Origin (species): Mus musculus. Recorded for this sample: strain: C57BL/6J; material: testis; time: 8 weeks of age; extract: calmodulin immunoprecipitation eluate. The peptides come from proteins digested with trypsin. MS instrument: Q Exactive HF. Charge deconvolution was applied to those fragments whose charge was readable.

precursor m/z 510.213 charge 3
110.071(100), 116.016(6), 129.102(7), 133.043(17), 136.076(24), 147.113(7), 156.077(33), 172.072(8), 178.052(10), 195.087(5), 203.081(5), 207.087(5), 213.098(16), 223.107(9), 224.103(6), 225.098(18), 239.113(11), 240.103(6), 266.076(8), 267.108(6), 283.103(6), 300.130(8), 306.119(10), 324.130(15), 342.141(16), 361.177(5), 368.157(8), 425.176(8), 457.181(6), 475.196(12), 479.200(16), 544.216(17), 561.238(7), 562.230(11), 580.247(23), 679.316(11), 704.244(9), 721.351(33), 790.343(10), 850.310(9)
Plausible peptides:
#1 HSSYSC(cam)QVTHEGH (99%)
Monoisotopic mass: 1527.6161 Da; Share of listed intensity explained: 75%; Backbone bonds with an ion: 9 of 12; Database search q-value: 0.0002; Measured neutral mass: 1527.617 Da
Annotation: 110.071: H immonium | 133.043: C(cam) immonium | 136.076: Y immonium | 156.077: y1 | 195.087: y2-H2O | 207.087: b2-H2O | 213.098: y2 | 225.098: b2 | 239.113: internal-TH | 240.103: y4++ | 267.108: internal-HE | 324.130: y3-H2O | 342.141: y3 | 368.157: internal-THE | 425.176: internal-THEG | 457.181: b4-H2O | 475.196: b4 | 479.200: y4 | 544.216: b5-H2O | 562.230: b5 | 580.247: y5 | 679.316: y6 | 704.244: b6-H2O | 790.343: y7-NH3 | 850.310: b7